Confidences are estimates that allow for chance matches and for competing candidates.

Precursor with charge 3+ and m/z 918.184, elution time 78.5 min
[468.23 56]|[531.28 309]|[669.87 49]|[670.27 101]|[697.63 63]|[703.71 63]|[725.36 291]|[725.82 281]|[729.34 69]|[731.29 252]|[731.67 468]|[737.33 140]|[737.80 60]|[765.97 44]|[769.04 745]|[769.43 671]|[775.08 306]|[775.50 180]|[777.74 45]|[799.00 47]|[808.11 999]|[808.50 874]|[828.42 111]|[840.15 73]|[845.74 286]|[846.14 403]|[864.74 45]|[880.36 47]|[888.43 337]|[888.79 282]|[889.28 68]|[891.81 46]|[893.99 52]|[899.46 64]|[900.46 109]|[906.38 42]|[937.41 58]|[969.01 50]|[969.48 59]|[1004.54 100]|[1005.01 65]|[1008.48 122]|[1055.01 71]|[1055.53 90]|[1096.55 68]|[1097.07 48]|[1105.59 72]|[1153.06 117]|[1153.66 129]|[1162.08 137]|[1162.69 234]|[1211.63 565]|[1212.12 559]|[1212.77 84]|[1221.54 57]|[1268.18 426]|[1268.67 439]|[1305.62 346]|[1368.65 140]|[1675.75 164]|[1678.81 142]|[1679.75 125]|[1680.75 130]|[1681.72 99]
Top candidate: (+304.21)-K(+304.21)LYHDALTEEQATTLVIQA (99%)
Molecular formula: C111[13C]14H204N26[15N]4O38 | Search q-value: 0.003 | Species: Streptomyces formicae | Termini: one end was not made by the enzyme
Identified fragments:
670.27 b(12) 3+
725.36 b(7) 2+
737.33 b(1)
775.08 b(15) 3+
808.11 b(16) 3+
846.14 b(17) 3+
888.79 b(18) 3+
969.01 b(11) 2+
1004.54 b(12) 2+
1008.48 y(18) 2+
1055.01 b(13) 2+
1096.55 b(14)-H2O 2+
1105.59 b(14) 2+
1153.06 b(15)-H2O 2+
1162.08 b(15) 2+
1211.63 b(16) 2+
1268.67 b(17) 2+

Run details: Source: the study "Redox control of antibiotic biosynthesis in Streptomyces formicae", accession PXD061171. Sample origin: Streptomyces formicae. Conditions of this sample: material: whole-cell biomass; medium: SFM agar; time: 5 days growth. For digestion, trypsin was used. Measured on Orbitrap Eclipse (CID). Expect fragment mass errors of up to 0.5 m/z.